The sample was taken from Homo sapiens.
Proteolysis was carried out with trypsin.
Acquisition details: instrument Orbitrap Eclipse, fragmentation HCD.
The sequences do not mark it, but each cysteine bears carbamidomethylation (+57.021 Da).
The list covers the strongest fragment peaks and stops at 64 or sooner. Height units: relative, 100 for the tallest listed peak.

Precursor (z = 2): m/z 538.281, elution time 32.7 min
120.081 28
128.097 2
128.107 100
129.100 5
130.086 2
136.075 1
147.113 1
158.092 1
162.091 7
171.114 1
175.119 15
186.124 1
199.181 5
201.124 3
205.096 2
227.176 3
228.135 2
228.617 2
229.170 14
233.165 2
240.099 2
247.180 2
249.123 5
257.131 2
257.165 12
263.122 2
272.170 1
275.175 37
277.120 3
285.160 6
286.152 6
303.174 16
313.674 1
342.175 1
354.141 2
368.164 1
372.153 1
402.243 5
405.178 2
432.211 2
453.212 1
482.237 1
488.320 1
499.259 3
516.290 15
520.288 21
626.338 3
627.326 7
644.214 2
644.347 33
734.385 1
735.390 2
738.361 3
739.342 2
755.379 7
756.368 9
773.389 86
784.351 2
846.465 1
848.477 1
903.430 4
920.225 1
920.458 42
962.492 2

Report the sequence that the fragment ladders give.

Precursor (2+) at m/z 538.281: neutral mass 1074.547 Da.

y ladder from the C-terminus, baseline water + proton = 19.018:
y1 175.119: +156.101 = R
y3 402.243: +227.124 = a gap, perhaps A + R, or L/I + N, or Q + V
y4 516.290: +114.047 = N
y5 644.347: +128.057 = Q
y7 920.458: +276.111 = a gap, perhaps E + F
The whole peptide (MH+) lies 155.10 above the last y ion, matching L/I with the terminal +42.01

From the N-terminus, the b series, with one proton (1.007) as its origin:
b 303.174: +302.167 = a gap (residues unknown)
b 432.211: +129.037 = E
b 773.389: +341.178 = a gap (residues unknown)
Gap between the last b ion and the whole peptide (MH+, less water): 284.16 = a gap, perhaps Q + R

The complement of y 920.458 lies 147.07 from b 303.174: F
The complement of y 402.243 lies 99.07 from b 773.389: V
The complement of y 175.119 lies 128.05 from b 773.389: Q

It matches [+42.0106]-LFEQNVQR, which is 1074.546 Da by calculation. Note that the steps do not separate L from I.

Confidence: 85%
Peak identities: 128.107 -> a1, 773.389 -> b6, 920.458 -> y7, 275.175 -> a2, 644.347 -> y5, 120.081 -> immonium F, 303.174 -> b2, 175.119 -> y1, 516.290 -> y4, 756.368 -> b6-17, 627.326 -> y5-17, 755.379 -> b6-18, 285.160 -> b2-18, 286.152 -> y2-17, 249.123 -> FE-28 internal, 402.243 -> y3, 903.430 -> y7-17, 277.120 -> FE internal, 499.259 -> y4-17, 432.211 -> b3, 354.141 -> EQN-18 internal, 228.135 -> VQ internal, 405.178 -> FEQ internal, 342.175 -> QNV internal, 372.153 -> EQN internal, 158.092 -> y1-17